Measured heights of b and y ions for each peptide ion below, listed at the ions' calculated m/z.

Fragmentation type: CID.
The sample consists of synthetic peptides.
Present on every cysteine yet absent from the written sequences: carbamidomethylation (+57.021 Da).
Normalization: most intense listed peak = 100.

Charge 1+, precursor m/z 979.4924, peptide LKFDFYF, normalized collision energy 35
389.2547(5) "b3"
504.2816(10) "b4"
651.3501(30) "b5"
738.3134(5) "y5"
814.4134(100) "b6"
866.4083(4) "y6"

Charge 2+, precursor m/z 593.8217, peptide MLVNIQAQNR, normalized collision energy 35
245.1318(20) "b2"
289.1619(15) "y2"
344.2002(17) "b3"
365.2037(1) "y6++"
417.2205(21) "y3"
422.2252(2) "y7++"
458.2432(11) "b4"
471.7594(42) "y8++"
488.2576(51) "y4"
528.3015(9) "y9++"
571.3272(45) "b5"
616.3162(100) "y5"
699.3858(19) "b6"
729.4002(26) "y6"
770.4229(9) "b7"
843.4431(68) "y7"
898.4815(9) "b8"
942.5115(41) "y8"
1012.5244(4) "b9"
1055.5956(1) "y9"

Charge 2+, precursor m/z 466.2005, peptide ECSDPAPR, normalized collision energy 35
175.1190(3) "y1"
272.1717(64) "y2"
290.0805(6) "b2"
343.2088(10) "y3"
401.6793(7) "y7++"
440.2616(100) "y4"
492.1395(14) "b4"
555.2885(9) "y5"
589.1923(1) "b5"
642.3206(46) "y6"
660.2294(2) "b6"
757.2821(2) "b7"

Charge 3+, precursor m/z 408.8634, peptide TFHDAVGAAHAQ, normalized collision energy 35
147.0764(9) "y1"
218.1135(3) "y2"
249.1234(10) "b2"
277.6377(62) "y6++"
286.6268(6) "b5++"
327.1719(26) "y7++"
336.1610(51) "b6++"
355.1725(12) "y3"
362.6905(4) "y8++"
364.6718(10) "b7++"
386.1823(18) "b3"
400.1903(46) "b8++"
426.2096(31) "y4"
435.7089(3) "b9++"
488.7334(5) "y10++"
497.2467(15) "y5"
501.2092(6) "b4"
504.2383(8) "b10++"
539.7569(26) "b11++"
554.2681(100) "y6"
562.2676(4) "y11++"
572.2463(14) "b5"
653.3365(5) "y7"
671.3148(32) "b6"
728.3362(4) "b7"

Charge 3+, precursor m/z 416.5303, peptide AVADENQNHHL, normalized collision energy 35
171.1128(7) "b2"
446.2070(1) "y7++"
503.7205(2) "y8++"
539.2390(100) "y9++"
588.7733(2) "y10++"